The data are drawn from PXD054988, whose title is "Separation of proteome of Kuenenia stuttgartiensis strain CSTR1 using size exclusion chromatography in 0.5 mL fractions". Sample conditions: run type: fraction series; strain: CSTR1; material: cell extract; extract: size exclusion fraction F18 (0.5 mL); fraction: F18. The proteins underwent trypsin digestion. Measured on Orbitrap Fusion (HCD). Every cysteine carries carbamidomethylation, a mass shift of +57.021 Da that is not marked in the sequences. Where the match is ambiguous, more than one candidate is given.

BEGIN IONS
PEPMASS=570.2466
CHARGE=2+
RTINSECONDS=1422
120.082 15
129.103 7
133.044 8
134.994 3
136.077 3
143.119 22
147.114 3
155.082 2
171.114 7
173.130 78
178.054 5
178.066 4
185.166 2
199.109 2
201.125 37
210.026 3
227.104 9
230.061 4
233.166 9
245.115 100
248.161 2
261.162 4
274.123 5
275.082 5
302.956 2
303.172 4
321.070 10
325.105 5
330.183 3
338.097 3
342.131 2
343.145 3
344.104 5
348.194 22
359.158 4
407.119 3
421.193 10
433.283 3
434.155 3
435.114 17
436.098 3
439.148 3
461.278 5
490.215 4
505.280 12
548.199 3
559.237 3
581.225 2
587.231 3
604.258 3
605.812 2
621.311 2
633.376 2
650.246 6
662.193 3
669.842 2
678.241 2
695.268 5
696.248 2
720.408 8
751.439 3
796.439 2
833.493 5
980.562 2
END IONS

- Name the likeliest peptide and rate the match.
  TVFICCNPE
Certainty: high
Other possibilities: nothing close

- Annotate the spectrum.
  120.082	imm. F
133.044	imm. C(cam)
173.130	a2
201.125	b2
227.104	y2-H2O
233.166	int FI-CO
245.115	y2
261.162	int FI
274.123	int IC
275.082	int CN
321.070	int CC
330.183	b3-H2O
342.131	y3-NH3
348.194	b3
359.158	y3
421.193	int FIC
433.283	a4
434.155	int ICC
435.114	int CCN
461.278	b4
548.199	int ICCN
581.225	int FICC
621.311	b5
662.193	y5-NH3

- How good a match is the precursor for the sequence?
  The mass error is -0.1 ppm, as the calculated m/z is 570.2466.

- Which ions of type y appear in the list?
  y2 and y3.